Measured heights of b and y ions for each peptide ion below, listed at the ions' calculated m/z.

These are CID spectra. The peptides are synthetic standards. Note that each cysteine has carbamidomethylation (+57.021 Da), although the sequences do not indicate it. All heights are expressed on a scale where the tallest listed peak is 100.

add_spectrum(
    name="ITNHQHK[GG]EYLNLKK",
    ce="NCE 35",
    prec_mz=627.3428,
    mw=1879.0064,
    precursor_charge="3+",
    peakList=[(215.139, 3, "b2"), (275.208, 3, "y2"), (366.183, 4, "b6²⁺"), (388.292, 2, "y3"), (389.745, 1, "y6²⁺"), (466.241, 6, "b4"), (487.252, 26, "b7²⁺"), (502.335, 8, "y4"), (551.773, 22, "b8²⁺"), (575.335, 21, "y8²⁺"), (594.299, 9, "b5"), (615.419, 35, "y5"), (633.305, 7, "b9²⁺"), (643.864, 14, "y9²⁺"), (689.847, 19, "b10²⁺"), (707.894, 4, "y10²⁺"), (731.358, 17, "b6"), (746.868, 41, "b11²⁺"), (776.423, 23, "y11²⁺"), (778.482, 24, "y6"), (803.410, 100, "b12²⁺"), (833.445, 32, "y12²⁺"), (867.458, 30, "b13²⁺"), (883.968, 45, "y13²⁺"), (907.525, 19, "y7"), (973.496, 2, "b7"), (1102.539, 2, "b8"), (1149.663, 5, "y8"), (1265.602, 1, "b9"), (1286.722, 2, "y9"), (1378.686, 2, "b10")]
)

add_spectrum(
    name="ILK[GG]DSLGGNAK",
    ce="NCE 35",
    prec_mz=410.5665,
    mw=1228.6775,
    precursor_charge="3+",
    peakList=[(147.113, 1, "y1"), (223.622, 4, "y5²⁺"), (227.175, 13, "b2"), (235.160, 1, "b3²⁺"), (280.164, 6, "y6²⁺"), (292.674, 2, "b4²⁺"), (323.680, 2, "y7²⁺"), (332.193, 1, "y3"), (336.190, 4, "b5²⁺"), (381.193, 1, "y8²⁺"), (389.214, 11, "y4"), (392.732, 34, "b6²⁺"), (421.243, 3, "b7²⁺"), (446.236, 100, "y5"), (469.313, 2, "b3"), (502.262, 59, "y9²⁺"), (542.293, 5, "b10²⁺"), (558.804, 20, "y10²⁺"), (559.320, 13, "y6"), (584.340, 3, "b4"), (646.352, 1, "y7"), (671.372, 9, "b5"), (784.456, 2, "b6")]
)

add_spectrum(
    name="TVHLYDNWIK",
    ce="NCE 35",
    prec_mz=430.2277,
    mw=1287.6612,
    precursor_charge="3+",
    peakList=[(130.602, 10, "y2²⁺"), (147.113, 20, "y1"), (169.595, 2, "b3²⁺"), (201.123, 15, "b2"), (223.642, 2, "y3²⁺"), (260.197, 35, "y2"), (280.663, 8, "y4²⁺"), (307.668, 25, "b5²⁺"), (338.182, 35, "b3"), (365.182, 62, "b6²⁺"), (419.708, 15, "y6²⁺"), (422.203, 18, "b7²⁺"), (446.276, 58, "y3"), (451.266, 12, "b4"), (476.250, 20, "y7²⁺"), (515.243, 18, "b8²⁺"), (544.780, 100, "y8²⁺"), (560.319, 62, "y4"), (571.785, 10, "b9²⁺"), (594.314, 67, "y9²⁺"), (614.330, 12, "b5"), (675.346, 73, "y5"), (729.357, 12, "b6"), (838.409, 8, "y6"), (843.400, 12, "b7"), (951.493, 5, "y7"), (1029.479, 12, "b8")]
)

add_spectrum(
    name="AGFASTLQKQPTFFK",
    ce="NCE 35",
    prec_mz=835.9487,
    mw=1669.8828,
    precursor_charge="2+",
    peakList=[(276.134, 7, "b3"), (294.181, 9, "y2"), (347.171, 6, "b4"), (441.250, 11, "y3"), (535.251, 4, "b6"), (542.297, 9, "y4"), (568.827, 2, "y9²⁺"), (615.828, 6, "b12²⁺"), (619.351, 6, "y10²⁺"), (639.350, 100, "y5"), (648.335, 4, "b7"), (662.867, 20, "y11²⁺"), (689.362, 9, "b13²⁺"), (698.385, 22, "y12²⁺"), (762.896, 17, "b14²⁺"), (767.409, 28, "y6"), (771.919, 26, "y13²⁺"), (776.394, 20, "b8"), (800.430, 20, "y14²⁺"), (895.504, 50, "y7"), (904.489, 22, "b9"), (1023.562, 43, "y8"), (1032.547, 70, "b10"), (1129.600, 2, "b11"), (1136.646, 33, "y9"), (1230.648, 9, "b12"), (1237.694, 20, "y10"), (1324.726, 20, "y11"), (1377.716, 24, "b13"), (1395.763, 6, "y12"), (1524.785, 17, "b14"), (1542.832, 2, "y13")]
)

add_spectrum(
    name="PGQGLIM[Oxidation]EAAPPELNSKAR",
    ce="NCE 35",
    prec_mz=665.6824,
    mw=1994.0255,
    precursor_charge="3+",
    peakList=[(283.140, 3, "b3"), (344.709, 2, "y6²⁺"), (409.230, 2, "y7²⁺"), (453.246, 8, "b5"), (457.756, 10, "y8²⁺"), (461.283, 4, "y4"), (506.283, 100, "y9²⁺"), (541.801, 10, "y10²⁺"), (566.330, 7, "b6"), (575.326, 5, "y5"), (577.320, 7, "y11²⁺"), (641.841, 5, "y12²⁺"), (688.410, 5, "y6"), (713.365, 3, "b7"), (715.359, 9, "y13²⁺"), (771.901, 14, "y14²⁺"), (817.453, 4, "y7"), (828.443, 2, "y15²⁺"), (842.408, 10, "b8"), (856.954, 15, "y16²⁺"), (875.446, 3, "b17²⁺"), (910.964, 1, "b18²⁺"), (913.445, 11, "b9"), (914.505, 20, "y8"), (920.983, 8, "y17²⁺"), (949.494, 10, "y18²⁺"), (984.482, 41, "b10"), (1011.558, 27, "y9"), (1082.595, 3, "y10"), (1307.630, 2, "b13")]
)

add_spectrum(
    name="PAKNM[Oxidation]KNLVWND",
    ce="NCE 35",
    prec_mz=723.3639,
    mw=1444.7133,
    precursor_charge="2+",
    peakList=[(248.088, 8, "y2"), (297.192, 5, "b3"), (343.686, 3, "b6²⁺"), (400.708, 9, "b7²⁺"), (411.235, 7, "b4"), (434.167, 27, "y3"), (506.784, 8, "b9²⁺"), (518.250, 7, "y8²⁺"), (533.235, 5, "y4"), (558.270, 5, "b5"), (575.271, 5, "y9²⁺"), (599.824, 69, "b10²⁺"), (639.319, 31, "y10²⁺"), (646.320, 7, "y5"), (656.845, 100, "b11²⁺"), (674.838, 19, "y11²⁺"), (686.365, 17, "b6"), (760.362, 5, "y6"), (800.408, 3, "b7"), (888.457, 5, "y7"), (913.492, 27, "b8"), (1012.561, 56, "b9"), (1035.493, 7, "y8"), (1149.536, 12, "y9"), (1198.640, 9, "b10"), (1277.631, 3, "y10")]
)

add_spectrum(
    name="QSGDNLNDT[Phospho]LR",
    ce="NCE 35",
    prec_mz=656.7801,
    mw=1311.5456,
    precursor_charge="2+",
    peakList=[(216.098, 5, "b2"), (273.119, 2, "b3"), (288.203, 36, "y2"), (388.146, 6, "b4"), (406.189, 3, "y6²⁺"), (463.211, 8, "y7²⁺"), (469.217, 28, "y3"), (502.189, 5, "b5"), (520.724, 6, "y8²⁺"), (549.235, 14, "y9²⁺"), (584.244, 45, "y4"), (592.751, 17, "y10²⁺"), (615.273, 10, "b6"), (698.287, 100, "y5"), (729.316, 4, "b7"), (811.371, 30, "y6"), (844.343, 7, "b8"), (925.414, 21, "y7"), (1025.357, 1, "b9"), (1040.441, 5, "y8"), (1097.462, 15, "y9"), (1138.441, 3, "b10"), (1184.494, 1, "y10")]
)

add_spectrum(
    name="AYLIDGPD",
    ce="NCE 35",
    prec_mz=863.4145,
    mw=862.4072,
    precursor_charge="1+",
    peakList=[(288.119, 6, "y3"), (348.192, 51, "b3"), (403.146, 29, "y4"), (461.276, 50, "b4"), (516.230, 58, "y5"), (576.303, 72, "b5"), (629.314, 44, "y6"), (633.324, 100, "b6"), (730.377, 17, "b7"), (792.377, 4, "y7")]
)

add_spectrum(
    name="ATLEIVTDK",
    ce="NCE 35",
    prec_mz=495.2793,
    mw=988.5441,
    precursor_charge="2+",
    peakList=[(147.113, 8, "y1"), (173.092, 21, "b2"), (262.140, 15, "y2"), (286.176, 4, "b3"), (363.187, 46, "y3"), (409.237, 75, "y7²⁺"), (415.219, 27, "b4"), (459.761, 12, "y8²⁺"), (462.256, 48, "y4"), (528.303, 27, "b5"), (575.340, 52, "y5"), (627.371, 27, "b6"), (704.383, 73, "y6"), (728.419, 12, "b7"), (817.467, 100, "y7"), (843.446, 15, "b8")]
)

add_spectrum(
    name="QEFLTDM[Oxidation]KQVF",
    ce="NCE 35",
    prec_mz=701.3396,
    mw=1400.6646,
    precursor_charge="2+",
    peakList=[(258.108, 5, "b2"), (265.155, 7, "y2"), (393.213, 1, "y3"), (405.177, 8, "b3"), (499.255, 4, "y8²⁺"), (505.237, 15, "b8²⁺"), (518.261, 18, "b4"), (521.308, 4, "y4"), (569.266, 29, "b9²⁺"), (572.789, 3, "y9²⁺"), (618.800, 100, "b10²⁺"), (619.309, 52, "b5"), (637.310, 4, "y10²⁺"), (668.344, 11, "y5"), (734.336, 5, "b6"), (783.371, 11, "y6"), (881.371, 3, "b7"), (884.418, 17, "y7"), (997.502, 5, "y8"), (1009.466, 7, "b8"), (1137.525, 6, "b9"), (1144.571, 8, "y9"), (1236.593, 2, "b10")]
)

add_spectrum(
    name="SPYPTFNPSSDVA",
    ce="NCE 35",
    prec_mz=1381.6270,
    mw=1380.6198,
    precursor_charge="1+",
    peakList=[(546.256, 1, "b5"), (575.267, 15, "y6"), (689.310, 9, "y7"), (693.324, 3, "b6"), (807.367, 30, "b7"), (836.378, 2, "y8"), (904.420, 3, "b8"), (991.452, 7, "b9"), (1034.479, 100, "y10"), (1078.484, 6, "b10"), (1193.511, 62, "b11"), (1197.542, 57, "y11"), (1292.579, 68, "b12"), (1294.595, 5, "y12")]
)